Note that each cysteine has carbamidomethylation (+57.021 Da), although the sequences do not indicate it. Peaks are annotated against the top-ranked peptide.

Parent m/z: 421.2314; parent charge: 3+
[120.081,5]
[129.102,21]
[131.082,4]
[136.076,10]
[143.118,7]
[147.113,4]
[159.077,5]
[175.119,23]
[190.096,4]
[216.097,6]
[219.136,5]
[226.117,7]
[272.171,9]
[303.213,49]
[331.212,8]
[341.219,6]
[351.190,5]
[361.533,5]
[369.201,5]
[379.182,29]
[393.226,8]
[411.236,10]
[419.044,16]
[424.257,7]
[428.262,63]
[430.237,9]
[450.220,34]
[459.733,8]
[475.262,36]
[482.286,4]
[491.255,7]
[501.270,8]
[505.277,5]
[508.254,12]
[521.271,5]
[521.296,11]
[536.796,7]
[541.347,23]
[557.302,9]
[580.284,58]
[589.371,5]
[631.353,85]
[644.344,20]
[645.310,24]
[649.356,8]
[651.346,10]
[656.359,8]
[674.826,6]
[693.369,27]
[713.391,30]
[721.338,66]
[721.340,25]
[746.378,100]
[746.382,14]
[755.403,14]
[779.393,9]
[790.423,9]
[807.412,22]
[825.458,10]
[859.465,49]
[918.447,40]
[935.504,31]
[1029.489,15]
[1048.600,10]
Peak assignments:
m/z 175.119: y1 +R
m/z 331.212: y3 +GV
m/z 428.262: y4 +P
m/z 541.347: y5 +I
m/z 713.391: y7 +GD
m/z 379.182: b3 +[Formyl]-RGH
m/z 190.096: b3++
m/z 450.220: b4 +A
m/z 721.338: b7 +VGD
m/z 411.236: y4-NH3
m/z 351.190: a3
Proposed sequence: [Formyl]-RGHAVGDIPGVR
Estimated confidence: leaning
Other contenders: none in contention

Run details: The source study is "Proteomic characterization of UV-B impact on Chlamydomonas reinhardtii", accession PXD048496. Source organism: Chlamydomonas reinhardtii. Cells disrupted with glass beads; membrane-enriched pellet solubilized in SDS/Laemmli, stacked in NuPAGE gel, in-gel trypsin digestion; nanoLC-MS/MS on a C18 column with 120-min gradient, Q Exactive HF, label-free. Experimental condition: material: cells, membrane-enriched pellet; treatment: UV-B; time: 16 h; medium: High Salt Medium. Proteins were cut into peptides with trypsin. MS/MS acquired on Q Exactive HF.